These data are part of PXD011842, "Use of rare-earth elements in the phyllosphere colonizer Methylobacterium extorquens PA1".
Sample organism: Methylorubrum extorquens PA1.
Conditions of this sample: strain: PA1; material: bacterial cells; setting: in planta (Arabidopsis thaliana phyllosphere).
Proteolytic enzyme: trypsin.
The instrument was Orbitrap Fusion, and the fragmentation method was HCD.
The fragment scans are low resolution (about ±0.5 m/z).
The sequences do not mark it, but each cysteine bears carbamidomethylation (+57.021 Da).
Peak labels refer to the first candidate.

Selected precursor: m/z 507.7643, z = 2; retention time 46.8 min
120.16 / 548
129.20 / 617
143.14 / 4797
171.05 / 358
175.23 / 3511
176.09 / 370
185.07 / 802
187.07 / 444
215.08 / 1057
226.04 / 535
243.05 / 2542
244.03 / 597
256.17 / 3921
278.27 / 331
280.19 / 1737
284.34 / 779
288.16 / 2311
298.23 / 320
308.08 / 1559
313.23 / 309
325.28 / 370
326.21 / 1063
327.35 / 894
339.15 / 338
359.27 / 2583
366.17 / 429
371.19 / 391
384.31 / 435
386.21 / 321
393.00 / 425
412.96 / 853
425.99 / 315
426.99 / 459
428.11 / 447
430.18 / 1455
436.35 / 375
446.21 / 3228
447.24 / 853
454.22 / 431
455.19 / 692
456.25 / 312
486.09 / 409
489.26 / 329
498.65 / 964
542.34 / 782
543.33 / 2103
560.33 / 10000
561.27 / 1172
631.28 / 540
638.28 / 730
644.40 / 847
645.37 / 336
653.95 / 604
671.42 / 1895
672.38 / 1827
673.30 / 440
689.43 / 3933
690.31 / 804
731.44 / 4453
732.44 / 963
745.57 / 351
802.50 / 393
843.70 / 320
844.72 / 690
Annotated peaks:
175.23  y(1) +R
288.16  y(2) +I
359.27  y(3) +A
446.21  y(4) +S
560.33  y(5) +N
689.43  y(6) +E
802.50  y(7) +L
326.21  b(3) +(-17.03)-QTL
455.19  b(4) +E
542.34  y(5)-H2O
543.33  y(5)-NH3
671.42  y(6)-H2O
308.08  b(3)-H2O
638.28  b(6)-H2O
185.07  a(2)
298.23  a(3)
498.65  prec-H2O++
447.24  y(4) isotope
561.27  y(5) isotope
690.31  y(6) isotope
Interpretation: (-17.03)-QTLENSAIR, 99%
Monoisotopic mass: 1013.5142 Da
Cleavages seen: 7 of 8
Precursor neutral mass: 1013.514 Da